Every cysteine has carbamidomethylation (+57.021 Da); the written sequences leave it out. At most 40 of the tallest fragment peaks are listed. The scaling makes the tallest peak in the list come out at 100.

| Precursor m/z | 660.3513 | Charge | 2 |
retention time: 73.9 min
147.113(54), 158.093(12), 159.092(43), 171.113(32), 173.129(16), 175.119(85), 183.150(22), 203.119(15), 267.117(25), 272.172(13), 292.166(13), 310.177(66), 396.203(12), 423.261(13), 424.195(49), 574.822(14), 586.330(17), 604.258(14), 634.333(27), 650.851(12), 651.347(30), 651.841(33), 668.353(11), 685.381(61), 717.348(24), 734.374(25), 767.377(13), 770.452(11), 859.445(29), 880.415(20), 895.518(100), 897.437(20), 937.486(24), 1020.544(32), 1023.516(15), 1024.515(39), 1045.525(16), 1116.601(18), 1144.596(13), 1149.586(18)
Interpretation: [+42.0106]-KESYAIYIYK
Posterior probability: 0.90
Next best: none
PTMs: acetylation on the N-terminus; Formula: C64H94N12O18; Precursor mass error: +5.4 ppm; Share of listed intensity explained: 38%; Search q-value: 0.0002; From protein: Histone H2B (H2B-L, B9X1G5); Observed mass: 1318.688 Da; Stretches of unproven order: S3-Y4, A5-I6
Assigned peaks:
310.177 y2+
147.113 y1+
651.841 precursor-NH3++
1020.544 y8+
171.113 b1+
651.347 precursor-H2O++
734.374 b6+
717.348 b6-NH3+
880.415 b7-NH3+
897.437 b7+
1149.586 y9+
586.330 y4+
604.258 b5-NH3+
292.166 y2-H2O+
423.261 y3+
770.452 y6+

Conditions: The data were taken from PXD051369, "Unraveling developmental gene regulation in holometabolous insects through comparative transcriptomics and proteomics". Derived from Bombyx mori. The sample: material: whole animal; time: pupa, day 3 post-pupation; stage: pupa. Enzyme used for proteolysis: trypsin. Tandem mass spectra were obtained on Orbitrap Exploris 480 by means of HCD fragmentation.